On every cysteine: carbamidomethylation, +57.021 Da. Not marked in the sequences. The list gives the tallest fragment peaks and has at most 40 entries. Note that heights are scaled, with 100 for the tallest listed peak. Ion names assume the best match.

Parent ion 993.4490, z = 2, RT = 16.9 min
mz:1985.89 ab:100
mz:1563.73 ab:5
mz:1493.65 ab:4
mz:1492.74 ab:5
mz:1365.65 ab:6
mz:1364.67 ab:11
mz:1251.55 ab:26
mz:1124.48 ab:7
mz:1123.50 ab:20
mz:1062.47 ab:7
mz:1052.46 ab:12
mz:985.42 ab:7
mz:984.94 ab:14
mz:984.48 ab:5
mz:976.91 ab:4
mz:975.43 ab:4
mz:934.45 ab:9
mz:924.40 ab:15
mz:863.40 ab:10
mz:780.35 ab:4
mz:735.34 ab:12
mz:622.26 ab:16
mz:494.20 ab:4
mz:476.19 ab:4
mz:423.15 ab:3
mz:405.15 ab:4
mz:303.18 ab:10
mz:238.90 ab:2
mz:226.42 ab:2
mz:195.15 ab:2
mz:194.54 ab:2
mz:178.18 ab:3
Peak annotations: 303.18 is y(2) | 780.35 is y(7) | 924.40 is y(9) | 1052.46 is y(10) | 1123.50 is y(11) | 1251.55 is y(12) | 1563.73 is y(15) | 494.20 is b(5) | 622.26 is b(6) | 735.34 is b(7) | 863.40 is b(8) | 934.45 is b(9) | 405.15 is b(4)-H2O | 476.19 is b(5)-H2O | 984.94 is prec-NH3++ | 1985.89 is prec
Proposed peptide: (-17.03)-QHSSAQLQAQGSSSSTDQR - confident
Modified residues: cyclisation to pyroglutamate on the N-terminus
Chemical formula: C77H124N28O34
Monoisotopic mass: 1984.8835 Da
Matched intensity: 78%
Bonds covered: 9 of 18
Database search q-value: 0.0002
Order not fixed by the main ion series: Q1-S4, G11-S12, S13-D17, Q18-R19

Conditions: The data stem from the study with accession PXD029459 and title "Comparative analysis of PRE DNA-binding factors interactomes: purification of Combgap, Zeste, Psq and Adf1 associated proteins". Organism(s): Drosophila melanogaster. Sample conditions: strain: S2 cells; material: nuclear extract; extract: immunoprecipitation eluate. The protease used was trypsin. For these measurements the instrument was Orbitrap Fusion Lumos.